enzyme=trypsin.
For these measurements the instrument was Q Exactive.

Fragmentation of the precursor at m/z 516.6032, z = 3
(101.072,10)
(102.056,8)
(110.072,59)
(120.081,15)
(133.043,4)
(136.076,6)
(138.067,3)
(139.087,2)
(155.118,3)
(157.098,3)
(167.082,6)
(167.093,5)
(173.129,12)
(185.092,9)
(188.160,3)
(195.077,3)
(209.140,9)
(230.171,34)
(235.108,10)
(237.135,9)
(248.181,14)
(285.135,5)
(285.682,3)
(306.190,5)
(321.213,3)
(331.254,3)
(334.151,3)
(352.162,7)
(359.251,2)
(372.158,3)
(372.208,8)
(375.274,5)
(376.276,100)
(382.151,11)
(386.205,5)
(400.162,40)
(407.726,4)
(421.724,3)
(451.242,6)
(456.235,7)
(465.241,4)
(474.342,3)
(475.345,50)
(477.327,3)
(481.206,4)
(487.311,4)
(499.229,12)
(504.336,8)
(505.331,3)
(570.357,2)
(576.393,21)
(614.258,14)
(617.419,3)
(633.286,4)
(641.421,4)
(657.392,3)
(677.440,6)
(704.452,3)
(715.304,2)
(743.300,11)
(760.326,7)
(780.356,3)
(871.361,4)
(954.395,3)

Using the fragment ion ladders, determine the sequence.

Neutral precursor mass: 1546.788 Da, from m/z 516.6032 at charge 3+.

y ladder as read from the C-terminus, with water plus a proton (19.018) as the base:
y1 376.276: +357.258 = K(+229.16)
y2 475.345: +99.069 = V
y3 576.393: +101.048 = T
y4 677.440: +101.047 = T
Remaining mass between the last y ion and MH+: 870.36 = a gap of unknown composition

b series, read from the N-terminus, beginning at a proton (1.007):
b? 400.162: +399.155 = a gap of unknown composition
b? 499.229: +99.067 = V
b? 614.258: +115.029 = D
b? 743.300: +129.042 = E
b? 871.361: +128.061 = Q

Reading, N- to C-terminus: <gap 399.155>VDEQTTVK(+229.16) (unresolved stretches are given as masses).

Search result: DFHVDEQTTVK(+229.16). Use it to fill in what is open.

Gap 399.155 -> DFH (399.154)
Peptide mass: 1546.783 Da (calculated).

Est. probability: 0.99
Annotated peaks: y1+ at 376.276, y2+ at 475.345, y3+ at 576.393, y4+ at 677.440, b3+ at 400.162, b4+ at 499.229, b5+ at 614.258, b6+ at 743.300, b6++ at 372.158, b7+ at 871.361, y1-NH3+ at 359.251, b3-H2O+ at 382.151, b8-H2O+ at 954.395, a2+ at 235.108, a6+ at 715.304, int(HV-CO) at 209.140, int(HV) at 237.135, int(FH) at 285.135, int(HVD) at 352.162, int(HVDE) at 481.206, imm. Q at 101.072, imm. E at 102.056, imm. H at 110.072, imm. F at 120.081, whole tag at 230.171